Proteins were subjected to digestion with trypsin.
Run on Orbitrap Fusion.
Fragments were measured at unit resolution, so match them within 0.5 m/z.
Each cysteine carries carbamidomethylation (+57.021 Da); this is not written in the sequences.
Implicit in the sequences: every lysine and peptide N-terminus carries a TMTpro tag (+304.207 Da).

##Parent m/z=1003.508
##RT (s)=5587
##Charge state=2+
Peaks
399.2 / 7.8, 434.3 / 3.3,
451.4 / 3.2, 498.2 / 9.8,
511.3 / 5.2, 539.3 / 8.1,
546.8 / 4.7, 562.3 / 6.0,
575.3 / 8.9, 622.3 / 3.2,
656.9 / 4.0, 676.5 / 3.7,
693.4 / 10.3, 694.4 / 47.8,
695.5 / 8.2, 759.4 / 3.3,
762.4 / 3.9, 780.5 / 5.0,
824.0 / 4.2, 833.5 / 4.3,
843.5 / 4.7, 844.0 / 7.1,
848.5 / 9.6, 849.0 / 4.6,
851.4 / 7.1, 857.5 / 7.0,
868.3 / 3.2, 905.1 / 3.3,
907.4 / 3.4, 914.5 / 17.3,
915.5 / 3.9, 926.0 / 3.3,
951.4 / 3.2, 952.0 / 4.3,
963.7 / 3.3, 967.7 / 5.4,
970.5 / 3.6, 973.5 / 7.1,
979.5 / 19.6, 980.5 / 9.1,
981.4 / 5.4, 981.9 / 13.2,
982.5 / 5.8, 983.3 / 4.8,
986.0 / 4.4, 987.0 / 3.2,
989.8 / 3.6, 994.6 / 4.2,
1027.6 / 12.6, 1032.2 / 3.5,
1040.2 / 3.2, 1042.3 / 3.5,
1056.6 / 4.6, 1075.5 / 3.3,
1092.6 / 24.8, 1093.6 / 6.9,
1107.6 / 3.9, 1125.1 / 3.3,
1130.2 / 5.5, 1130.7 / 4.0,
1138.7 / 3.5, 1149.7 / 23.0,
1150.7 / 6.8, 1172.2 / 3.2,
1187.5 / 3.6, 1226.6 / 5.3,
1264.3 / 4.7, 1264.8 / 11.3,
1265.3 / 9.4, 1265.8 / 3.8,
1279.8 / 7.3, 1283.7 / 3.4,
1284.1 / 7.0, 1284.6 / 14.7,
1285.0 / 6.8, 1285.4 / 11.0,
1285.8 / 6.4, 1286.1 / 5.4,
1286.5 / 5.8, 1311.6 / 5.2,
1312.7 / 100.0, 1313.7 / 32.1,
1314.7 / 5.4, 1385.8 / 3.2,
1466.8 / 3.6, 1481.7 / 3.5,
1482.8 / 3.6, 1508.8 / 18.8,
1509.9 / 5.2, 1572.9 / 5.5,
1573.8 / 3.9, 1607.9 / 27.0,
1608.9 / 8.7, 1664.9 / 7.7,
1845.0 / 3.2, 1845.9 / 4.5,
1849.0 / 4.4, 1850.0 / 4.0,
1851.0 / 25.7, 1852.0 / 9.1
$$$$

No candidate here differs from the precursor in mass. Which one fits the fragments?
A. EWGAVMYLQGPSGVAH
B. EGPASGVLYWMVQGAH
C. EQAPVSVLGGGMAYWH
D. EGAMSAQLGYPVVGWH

EGAMSAQLGYPVVGWH (D).

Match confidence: 99%
Peak labels: 399.2 = y3; 498.2 = y4; 694.4 = y6; 857.5 = y7; 914.5 = y8; 1027.6 = y9; 1226.6 = y11; 1313.7 = y12; 1572.9 = y15; 434.3 = b1; 562.3 = b3; 693.4 = b4; 780.5 = b5; 851.4 = b6; 979.5 = b7; 1092.6 = b8; 1149.7 = b9; 1312.7 = b10; 1508.8 = b12; 1607.9 = b13; 1664.9 = b14; 1851.0 = b15; 676.5 = y6-H2O; 1138.7 = y10-NH3; 762.4 = b5-H2O; 833.5 = b6-H2O; 1075.5 = b8-NH3; 1284.6 = a10; 994.6 = precursor-H2O 2+; 695.5 = y6 isotope; 915.5 = y8 isotope; 980.5 = b7 isotope; 1093.6 = b8 isotope; 1150.7 = b9 isotope; 1314.7 = y12 isotope; 1509.9 = b12 isotope; 1573.8 = y15 isotope; 1608.9 = b13 isotope; 1852.0 = b15 isotope